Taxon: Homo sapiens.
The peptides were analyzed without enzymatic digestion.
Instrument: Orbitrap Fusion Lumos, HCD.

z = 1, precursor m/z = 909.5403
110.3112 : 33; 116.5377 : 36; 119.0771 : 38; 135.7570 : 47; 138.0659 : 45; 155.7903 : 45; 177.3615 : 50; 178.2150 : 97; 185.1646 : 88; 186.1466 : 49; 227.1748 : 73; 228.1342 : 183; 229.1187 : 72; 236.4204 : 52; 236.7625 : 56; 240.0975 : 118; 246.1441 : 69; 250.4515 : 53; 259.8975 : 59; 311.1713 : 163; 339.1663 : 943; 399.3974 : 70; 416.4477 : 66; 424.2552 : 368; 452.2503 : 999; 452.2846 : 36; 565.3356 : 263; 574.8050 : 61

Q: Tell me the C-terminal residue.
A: V (valine).

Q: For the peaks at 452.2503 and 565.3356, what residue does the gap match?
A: A gap of 113.0853 fits leucine or isoleucine (L/I), residue mass 113.0841.

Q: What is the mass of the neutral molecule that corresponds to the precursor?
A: 908.533 Da. Working: subtract the proton mass 1.00728 from the m/z, then multiply by 1.

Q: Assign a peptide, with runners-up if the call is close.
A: [Gln->pyro-Glu]-QQVILVQV - 99%

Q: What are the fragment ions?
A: internal-IL (227.1748), y2-H2O (228.1342), b2 (240.0975), y2 (246.1441), a3 (311.1713), b3 (339.1663), a4 (424.2552), b4 (452.2503), b5 (565.3356)

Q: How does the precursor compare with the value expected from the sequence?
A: Against the calculated m/z of 909.5404, the error is -0.1 ppm.

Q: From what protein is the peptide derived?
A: Fibronectin type-III domain-containing protein 3A (FNDC3A, Q9Y2H6), residues 32 to 39; number of other genes with the same peptide: 1.

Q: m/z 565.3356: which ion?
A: The m/z 565.3356 peak is b5, meaning the first 5 residues (QQVIL), charge 1+.

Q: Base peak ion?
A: m/z 452.2503 is assigned as b4, that is, the first 4 residues (QQVI), charge 1+.